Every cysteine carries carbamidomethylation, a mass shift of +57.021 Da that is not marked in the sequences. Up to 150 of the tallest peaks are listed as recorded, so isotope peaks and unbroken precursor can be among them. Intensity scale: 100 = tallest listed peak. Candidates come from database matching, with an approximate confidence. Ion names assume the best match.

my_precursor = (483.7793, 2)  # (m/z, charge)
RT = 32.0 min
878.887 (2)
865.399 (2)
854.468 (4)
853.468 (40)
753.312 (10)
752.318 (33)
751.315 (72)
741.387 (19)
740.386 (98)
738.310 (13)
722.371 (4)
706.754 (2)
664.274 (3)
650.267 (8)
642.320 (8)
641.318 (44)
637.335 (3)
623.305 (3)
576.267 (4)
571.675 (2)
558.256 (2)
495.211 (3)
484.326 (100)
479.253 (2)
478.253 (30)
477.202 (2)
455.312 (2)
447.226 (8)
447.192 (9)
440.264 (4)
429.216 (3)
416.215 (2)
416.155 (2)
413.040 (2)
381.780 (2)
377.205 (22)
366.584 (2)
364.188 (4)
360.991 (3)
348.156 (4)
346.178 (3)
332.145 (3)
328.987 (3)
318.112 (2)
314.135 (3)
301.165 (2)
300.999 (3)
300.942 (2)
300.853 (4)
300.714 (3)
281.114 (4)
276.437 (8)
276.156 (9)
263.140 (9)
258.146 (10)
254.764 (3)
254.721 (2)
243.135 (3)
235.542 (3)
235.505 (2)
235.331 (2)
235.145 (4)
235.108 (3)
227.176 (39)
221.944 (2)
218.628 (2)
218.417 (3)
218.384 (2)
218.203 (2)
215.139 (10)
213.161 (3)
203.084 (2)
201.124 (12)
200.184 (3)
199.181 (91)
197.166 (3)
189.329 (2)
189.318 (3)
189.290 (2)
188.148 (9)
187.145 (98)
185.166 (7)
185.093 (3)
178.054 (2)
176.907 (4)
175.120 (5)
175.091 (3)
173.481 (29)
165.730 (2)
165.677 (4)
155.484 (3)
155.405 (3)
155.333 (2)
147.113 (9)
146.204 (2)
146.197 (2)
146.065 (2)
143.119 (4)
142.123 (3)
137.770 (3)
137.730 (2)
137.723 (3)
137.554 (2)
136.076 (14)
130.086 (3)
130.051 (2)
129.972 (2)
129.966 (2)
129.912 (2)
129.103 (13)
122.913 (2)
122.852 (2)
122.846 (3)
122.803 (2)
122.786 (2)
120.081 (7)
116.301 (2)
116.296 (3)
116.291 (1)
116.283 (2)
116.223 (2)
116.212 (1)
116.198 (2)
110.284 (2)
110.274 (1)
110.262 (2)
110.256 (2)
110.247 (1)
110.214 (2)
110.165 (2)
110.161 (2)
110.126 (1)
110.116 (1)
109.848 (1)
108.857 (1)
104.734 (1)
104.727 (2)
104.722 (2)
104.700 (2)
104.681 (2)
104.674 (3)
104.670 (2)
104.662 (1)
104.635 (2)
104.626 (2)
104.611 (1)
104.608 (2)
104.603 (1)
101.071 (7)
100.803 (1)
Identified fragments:
- 147.113: y1
- 276.156: y2
- 377.205: y3
- 478.253: y4
- 641.318: y5
- 740.386: y6
- 853.468: y7
- 227.176: b2
- 129.103: y1-H2O
- 130.086: y1-NH3
- 258.146: y2-H2O
- 623.305: y5-H2O
- 722.371: y6-H2O
- 199.181: a2
- 185.166: int. LV-CO
- 213.161: int. LV
- 235.145: int. VY-CO
- 263.140: int. VY
- 314.135: int. TTE-H2O
- 332.145: int. TTE
- 346.178: int. VYT-H2O
- 364.188: int. VYT
- 495.211: int. YTTE
- 136.076: imm Y
- 200.184: a2 iso1
- 479.253: y4 iso1
- 642.320: y5 iso1
- 741.387: y6 iso1
- 854.468: y7 iso1
Likeliest peptide: ILVYTTEK (high, 99%)
Formula: C45H75N9O14
Bonds covered: 7 of 7
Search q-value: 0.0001
Protein: Methyl-accepting chemotaxis protein (DVU_0608, Q72EH0)
Taxon: Nitratidesulfovibrio vulgaris

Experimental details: The biological material was derived from Nitratidesulfovibrio vulgaris str. Hildenborough. Conditions of this sample: strain: Hildenborough DSM 644; material: whole cell pellet; treatment: no sulfamethoxazole; dose: 0 µM; medium: hydrogen, acetate, sulfate; time: day 31, late stationary phase; extract: tryptic digest of crude extract. Protein digestion was performed with trypsin. The measurements used Orbitrap Fusion as the mass spectrometer and HCD for fragmentation.